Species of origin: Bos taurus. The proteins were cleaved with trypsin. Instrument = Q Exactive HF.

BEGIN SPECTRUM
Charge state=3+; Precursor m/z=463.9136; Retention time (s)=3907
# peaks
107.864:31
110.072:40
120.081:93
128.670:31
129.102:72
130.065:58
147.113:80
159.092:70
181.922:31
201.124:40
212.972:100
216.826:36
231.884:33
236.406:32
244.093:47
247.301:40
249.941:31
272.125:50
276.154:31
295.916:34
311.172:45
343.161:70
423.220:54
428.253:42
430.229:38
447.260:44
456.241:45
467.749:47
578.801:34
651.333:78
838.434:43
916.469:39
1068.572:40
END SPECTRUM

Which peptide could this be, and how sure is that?
VGDAIPSVEVFEK
Certainty: firm, 99%

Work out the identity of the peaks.
120.081 (immonium F), 129.102 (a2), 147.113 (y1), 244.093 (int GDA), 272.125 (b3), 276.154 (y2), 343.161 (b4), 423.220 (y3), 428.253 (a5), 456.241 (b5), 467.749 (y8^2), 651.333 (y5), 916.469 (y8-18)

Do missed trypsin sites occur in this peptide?
Missed sites: 0.

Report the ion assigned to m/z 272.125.
The signal at m/z 272.125 is annotated b3: the first 3 residues (VGD), charge 1+.